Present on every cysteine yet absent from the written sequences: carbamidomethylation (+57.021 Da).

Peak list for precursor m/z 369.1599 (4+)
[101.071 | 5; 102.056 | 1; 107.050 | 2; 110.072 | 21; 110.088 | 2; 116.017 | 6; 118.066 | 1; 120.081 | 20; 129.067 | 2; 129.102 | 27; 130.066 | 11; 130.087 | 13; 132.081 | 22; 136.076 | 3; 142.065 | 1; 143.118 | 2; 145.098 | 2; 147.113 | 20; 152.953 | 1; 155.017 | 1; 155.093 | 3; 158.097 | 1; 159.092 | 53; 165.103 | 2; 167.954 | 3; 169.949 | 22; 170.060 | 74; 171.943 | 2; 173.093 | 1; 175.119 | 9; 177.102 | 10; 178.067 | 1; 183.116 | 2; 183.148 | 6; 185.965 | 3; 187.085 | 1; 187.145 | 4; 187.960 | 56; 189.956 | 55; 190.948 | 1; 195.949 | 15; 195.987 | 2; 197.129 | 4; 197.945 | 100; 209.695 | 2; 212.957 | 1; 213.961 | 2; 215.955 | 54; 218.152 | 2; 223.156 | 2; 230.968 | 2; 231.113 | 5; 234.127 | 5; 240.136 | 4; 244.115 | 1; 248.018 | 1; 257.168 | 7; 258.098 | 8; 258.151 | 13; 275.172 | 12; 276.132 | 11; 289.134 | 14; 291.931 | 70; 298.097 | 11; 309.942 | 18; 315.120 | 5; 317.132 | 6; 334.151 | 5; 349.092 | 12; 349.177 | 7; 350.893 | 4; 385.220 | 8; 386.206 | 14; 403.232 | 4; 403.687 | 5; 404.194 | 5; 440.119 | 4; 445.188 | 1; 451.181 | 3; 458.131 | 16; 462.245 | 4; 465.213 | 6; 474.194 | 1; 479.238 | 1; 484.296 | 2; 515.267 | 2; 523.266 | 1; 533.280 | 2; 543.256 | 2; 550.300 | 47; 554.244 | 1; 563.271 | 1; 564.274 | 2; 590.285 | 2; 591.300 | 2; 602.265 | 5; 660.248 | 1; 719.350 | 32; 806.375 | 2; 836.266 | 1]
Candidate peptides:
1. HCCPIGFHCSAK (confidence 90%)
PTMs: only the fixed ones; Precursor error: -0.4 ppm; Protein match: Progranulin (Grn, P23785); Location: 552-563; Measured neutral mass: 1472.610 Da
Peaks accounted for: 147.113 = y1; 218.152 = y2; 465.213 = y4; 602.265 = y5; 806.375 = y7; 403.687 = y7^2; 298.097 = b2; 458.131 = b3; 129.102 = y1-18; 130.087 = y1-17; 440.119 = b3-18; 110.072 = Imm-H; 120.081 = Imm-F

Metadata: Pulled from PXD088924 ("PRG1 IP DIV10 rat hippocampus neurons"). Taxon: Rattus norvegicus. Proteolysis was carried out with trypsin. Recorded on Q Exactive HF-X. Note that fragments of known charge are reported as if singly charged.